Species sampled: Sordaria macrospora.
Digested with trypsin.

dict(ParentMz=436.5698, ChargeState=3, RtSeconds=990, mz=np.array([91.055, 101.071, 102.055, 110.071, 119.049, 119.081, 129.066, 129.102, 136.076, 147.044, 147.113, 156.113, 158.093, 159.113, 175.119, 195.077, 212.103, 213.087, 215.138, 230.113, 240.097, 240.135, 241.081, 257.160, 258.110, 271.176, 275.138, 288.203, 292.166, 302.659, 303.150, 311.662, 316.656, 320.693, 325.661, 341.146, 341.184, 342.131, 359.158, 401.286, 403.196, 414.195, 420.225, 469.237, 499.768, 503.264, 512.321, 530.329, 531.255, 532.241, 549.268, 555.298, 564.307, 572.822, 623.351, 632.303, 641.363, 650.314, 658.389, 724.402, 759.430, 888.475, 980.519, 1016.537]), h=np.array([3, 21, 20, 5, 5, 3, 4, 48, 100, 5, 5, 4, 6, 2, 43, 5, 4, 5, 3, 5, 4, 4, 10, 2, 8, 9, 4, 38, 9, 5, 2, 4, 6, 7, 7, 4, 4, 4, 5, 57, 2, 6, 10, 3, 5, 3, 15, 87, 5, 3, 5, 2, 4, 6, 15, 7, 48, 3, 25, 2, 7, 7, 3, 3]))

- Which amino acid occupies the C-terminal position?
  R = arginine.

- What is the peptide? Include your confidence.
  YKQETQELLR
Posterior probability: 99%

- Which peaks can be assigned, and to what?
  175.12,y1
288.20,y2
401.29,y3
530.33,y4
658.39,y5
759.43,y6
888.48,y7
1016.54,y8
572.82,y9^2
292.17,b2
420.23,b3
549.27,b4
275.14,b4^2
650.31,b5
325.66,b5^2
158.09,y1-NH3
271.18,y2-NH3
512.32,y4-H2O
641.36,y5-NH3
320.69,y5-H2O^2
499.77,y8-H2O^2
564.31,y9-NH3^2
403.20,b3-NH3
531.26,b4-H2O
532.24,b4-NH3
632.30,b5-H2O
316.66,b5-H2O^2
212.10,internal-TQ-H2O
230.11,internal-TQ
240.10,internal-QE-H2O
257.16,internal-KQ
258.11,internal-QE
341.15,internal-QET-H2O
359.16,internal-QET
101.07,imm. Q
102.06,imm. E
136.08,imm. Y

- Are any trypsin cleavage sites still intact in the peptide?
  No cut occurred after K2, so the count is 1.

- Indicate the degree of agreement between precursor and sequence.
  Since the calculated m/z is 436.5700, the error works out to -0.4 ppm.